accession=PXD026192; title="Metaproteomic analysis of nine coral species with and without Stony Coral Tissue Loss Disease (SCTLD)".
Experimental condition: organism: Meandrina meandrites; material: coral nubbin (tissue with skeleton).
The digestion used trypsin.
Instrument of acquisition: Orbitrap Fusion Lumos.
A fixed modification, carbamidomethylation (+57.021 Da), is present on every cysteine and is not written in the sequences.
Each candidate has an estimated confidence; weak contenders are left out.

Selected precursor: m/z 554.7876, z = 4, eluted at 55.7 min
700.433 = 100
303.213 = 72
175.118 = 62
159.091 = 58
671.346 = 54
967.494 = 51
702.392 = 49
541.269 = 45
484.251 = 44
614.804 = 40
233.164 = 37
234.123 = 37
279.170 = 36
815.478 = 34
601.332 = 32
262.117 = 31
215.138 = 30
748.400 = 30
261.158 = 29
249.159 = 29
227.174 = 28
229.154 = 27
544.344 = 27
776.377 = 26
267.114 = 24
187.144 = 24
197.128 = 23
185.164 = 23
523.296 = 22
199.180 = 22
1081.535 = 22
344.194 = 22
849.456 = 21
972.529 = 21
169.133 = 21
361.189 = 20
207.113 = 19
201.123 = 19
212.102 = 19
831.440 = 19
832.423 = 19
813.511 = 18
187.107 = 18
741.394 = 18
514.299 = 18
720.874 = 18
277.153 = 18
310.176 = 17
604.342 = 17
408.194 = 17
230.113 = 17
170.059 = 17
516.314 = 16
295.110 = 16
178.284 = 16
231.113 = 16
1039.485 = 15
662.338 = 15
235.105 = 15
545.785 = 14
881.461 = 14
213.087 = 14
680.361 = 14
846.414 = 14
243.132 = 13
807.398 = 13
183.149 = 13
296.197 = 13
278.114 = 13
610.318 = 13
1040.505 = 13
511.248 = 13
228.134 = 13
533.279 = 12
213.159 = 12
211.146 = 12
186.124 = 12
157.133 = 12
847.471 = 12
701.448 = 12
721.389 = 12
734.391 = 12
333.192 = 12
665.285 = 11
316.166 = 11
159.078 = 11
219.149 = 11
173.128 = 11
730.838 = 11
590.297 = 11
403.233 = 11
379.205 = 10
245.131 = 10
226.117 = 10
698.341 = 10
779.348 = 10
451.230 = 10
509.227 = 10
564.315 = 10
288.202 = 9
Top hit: NFVTQWVIFNPEHSVN[Deamidated]KR (95%)
Elemental formula: C102H150N28O28
Theoretical neutral mass: 2215.1174 Da
Mass error: +1.7 ppm
Intensity explained: 31%
Backbone bonds with an ion: 12 of 17
Stretches of unproven order: N1-F2, T4-Q5, P11-E12, S14-N16
Matched peaks:
m/z 159.091: immonium W
m/z 175.118: y1
m/z 234.123: a2
m/z 262.117: b2
m/z 303.213: y2
m/z 333.192: a3
m/z 361.189: b3
m/z 484.251: y8^2+
m/z 541.269: y9^2+
m/z 590.297: b5
m/z 604.342: y5
m/z 614.804: y10^2+
m/z 662.338: y11-H2O^2+
m/z 665.285: internal PEHSVN[Deamidated]
m/z 671.346: y11^2+
m/z 720.874: y12^2+
m/z 741.394: y6
m/z 776.377: b6
m/z 967.494: y8
m/z 1081.535: y9